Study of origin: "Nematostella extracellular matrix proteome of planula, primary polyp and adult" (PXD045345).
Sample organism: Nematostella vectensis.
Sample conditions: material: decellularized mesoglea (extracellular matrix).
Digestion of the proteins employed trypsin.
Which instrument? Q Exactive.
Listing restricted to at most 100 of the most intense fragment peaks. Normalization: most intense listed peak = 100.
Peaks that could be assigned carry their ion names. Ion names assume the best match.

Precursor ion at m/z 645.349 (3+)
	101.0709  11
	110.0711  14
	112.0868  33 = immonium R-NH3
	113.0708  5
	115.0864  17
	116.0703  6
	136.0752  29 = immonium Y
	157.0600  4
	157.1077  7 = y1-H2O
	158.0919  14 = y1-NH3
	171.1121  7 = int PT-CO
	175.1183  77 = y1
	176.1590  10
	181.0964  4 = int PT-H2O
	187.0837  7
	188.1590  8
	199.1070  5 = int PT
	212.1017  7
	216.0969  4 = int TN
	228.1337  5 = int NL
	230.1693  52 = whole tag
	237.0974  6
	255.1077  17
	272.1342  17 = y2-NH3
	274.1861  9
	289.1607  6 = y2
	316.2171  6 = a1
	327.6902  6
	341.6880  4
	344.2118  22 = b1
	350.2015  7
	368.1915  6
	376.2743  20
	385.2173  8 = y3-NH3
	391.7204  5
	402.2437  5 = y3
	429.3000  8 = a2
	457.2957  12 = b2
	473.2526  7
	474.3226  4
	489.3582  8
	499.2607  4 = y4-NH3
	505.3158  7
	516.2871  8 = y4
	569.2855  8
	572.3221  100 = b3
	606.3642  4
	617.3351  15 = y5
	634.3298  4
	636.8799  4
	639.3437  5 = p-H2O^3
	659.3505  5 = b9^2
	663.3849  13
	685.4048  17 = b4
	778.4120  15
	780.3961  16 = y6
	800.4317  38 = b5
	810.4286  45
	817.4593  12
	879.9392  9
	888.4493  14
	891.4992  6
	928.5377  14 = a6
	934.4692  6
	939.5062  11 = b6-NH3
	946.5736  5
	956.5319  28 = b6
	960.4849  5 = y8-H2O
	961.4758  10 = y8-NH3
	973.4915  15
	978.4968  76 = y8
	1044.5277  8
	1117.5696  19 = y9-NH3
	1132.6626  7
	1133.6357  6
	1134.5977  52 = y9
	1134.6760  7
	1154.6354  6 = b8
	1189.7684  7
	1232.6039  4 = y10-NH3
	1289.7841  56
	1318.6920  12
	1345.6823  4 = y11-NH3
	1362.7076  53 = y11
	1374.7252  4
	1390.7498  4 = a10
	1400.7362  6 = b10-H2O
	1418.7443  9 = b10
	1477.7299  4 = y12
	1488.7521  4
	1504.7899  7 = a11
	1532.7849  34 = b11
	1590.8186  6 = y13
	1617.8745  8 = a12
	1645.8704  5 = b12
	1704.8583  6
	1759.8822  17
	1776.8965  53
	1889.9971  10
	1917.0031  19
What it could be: {"(+229.16)-NLDIDRPTYTNLNR": "confident"}
Elemental formula: C80[13C]4H137N24[15N]O27
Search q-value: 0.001
Protein: Tubulin alpha chain (NEMVEDRAFT_v1g228829, A7RVD9)
Location: 201-214
Organism: Nematostella vectensis